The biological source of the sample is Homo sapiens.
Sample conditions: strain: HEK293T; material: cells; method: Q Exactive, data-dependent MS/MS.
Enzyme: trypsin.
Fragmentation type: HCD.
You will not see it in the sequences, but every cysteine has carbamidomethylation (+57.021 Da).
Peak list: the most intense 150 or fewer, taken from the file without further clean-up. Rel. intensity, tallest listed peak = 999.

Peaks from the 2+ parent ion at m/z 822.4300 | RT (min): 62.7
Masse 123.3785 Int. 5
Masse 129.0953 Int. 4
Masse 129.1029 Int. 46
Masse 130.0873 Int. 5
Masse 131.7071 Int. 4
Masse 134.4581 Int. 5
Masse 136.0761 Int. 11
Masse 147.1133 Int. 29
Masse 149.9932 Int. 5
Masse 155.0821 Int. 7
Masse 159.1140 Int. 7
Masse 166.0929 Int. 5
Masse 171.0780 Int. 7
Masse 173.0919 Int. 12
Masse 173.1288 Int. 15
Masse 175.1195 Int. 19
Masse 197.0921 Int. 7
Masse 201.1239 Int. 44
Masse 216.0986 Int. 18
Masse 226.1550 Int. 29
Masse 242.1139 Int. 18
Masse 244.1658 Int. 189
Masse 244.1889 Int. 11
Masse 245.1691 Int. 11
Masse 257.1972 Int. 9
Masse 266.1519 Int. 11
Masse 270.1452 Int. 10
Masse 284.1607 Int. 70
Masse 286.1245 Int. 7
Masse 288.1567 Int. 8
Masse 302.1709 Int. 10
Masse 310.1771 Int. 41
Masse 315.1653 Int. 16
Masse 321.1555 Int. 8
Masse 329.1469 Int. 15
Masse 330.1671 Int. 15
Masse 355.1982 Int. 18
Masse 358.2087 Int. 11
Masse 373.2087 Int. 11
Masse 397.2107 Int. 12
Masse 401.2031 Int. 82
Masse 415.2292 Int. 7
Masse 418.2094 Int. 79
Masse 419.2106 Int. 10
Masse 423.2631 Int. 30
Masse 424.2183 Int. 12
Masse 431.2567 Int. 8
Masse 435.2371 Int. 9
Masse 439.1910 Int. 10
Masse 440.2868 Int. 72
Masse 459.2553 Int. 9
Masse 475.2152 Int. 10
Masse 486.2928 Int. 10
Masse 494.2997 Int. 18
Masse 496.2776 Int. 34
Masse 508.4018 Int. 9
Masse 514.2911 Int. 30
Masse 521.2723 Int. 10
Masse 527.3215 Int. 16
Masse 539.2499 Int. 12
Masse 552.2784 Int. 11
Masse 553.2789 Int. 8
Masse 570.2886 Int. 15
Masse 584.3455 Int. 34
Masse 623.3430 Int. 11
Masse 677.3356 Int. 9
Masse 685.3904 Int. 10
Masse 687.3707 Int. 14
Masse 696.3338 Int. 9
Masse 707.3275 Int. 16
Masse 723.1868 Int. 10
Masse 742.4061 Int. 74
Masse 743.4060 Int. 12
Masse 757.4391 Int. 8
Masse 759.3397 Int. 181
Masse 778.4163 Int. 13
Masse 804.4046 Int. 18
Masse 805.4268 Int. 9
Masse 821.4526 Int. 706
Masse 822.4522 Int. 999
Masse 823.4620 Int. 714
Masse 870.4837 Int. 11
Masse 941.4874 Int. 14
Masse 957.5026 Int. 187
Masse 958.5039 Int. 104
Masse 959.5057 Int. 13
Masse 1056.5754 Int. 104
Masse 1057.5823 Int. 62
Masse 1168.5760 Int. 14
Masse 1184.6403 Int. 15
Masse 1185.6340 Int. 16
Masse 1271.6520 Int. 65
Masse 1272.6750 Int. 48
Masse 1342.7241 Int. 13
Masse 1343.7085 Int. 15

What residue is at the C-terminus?
Lysine (K).

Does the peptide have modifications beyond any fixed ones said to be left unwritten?
No, nothing to report.

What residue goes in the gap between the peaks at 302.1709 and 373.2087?
The distance between the peaks is 71.0378, which fits the residue mass of alanine (A), 71.0371.

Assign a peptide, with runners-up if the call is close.
ISTASQVSQGTGSPVPK (90%)

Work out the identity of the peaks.
147.1133 → y1
244.1658 → y2
440.2868 → y4
527.3215 → y5
584.3455 → y6
685.3904 → y7
742.4061 → y8
870.4837 → y9
957.5026 → y10
1056.5754 → y11
1184.6403 → y12
1271.6520 → y13
201.1239 → b2
302.1709 → b3
373.2087 → b4
687.3707 → b7
129.1029 → y1-H2O
130.0873 → y1-NH3
226.1550 → y2-H2O
423.2631 → y4-NH3
284.1607 → b3-H2O
355.1982 → b4-H2O
570.2886 → b6-H2O
941.4874 → b10-H2O
173.1288 → a2
155.0821 → int TA-H2O
173.0919 → int TA
216.0986 → int SQ
242.1139 → int GSP
315.1653 → int SQV
245.1691 → y2 13C
743.4060 → y8 13C
958.5039 → y10 13C
959.5057 → y10 13C2
1057.5823 → y11 13C
1185.6340 → y12 13C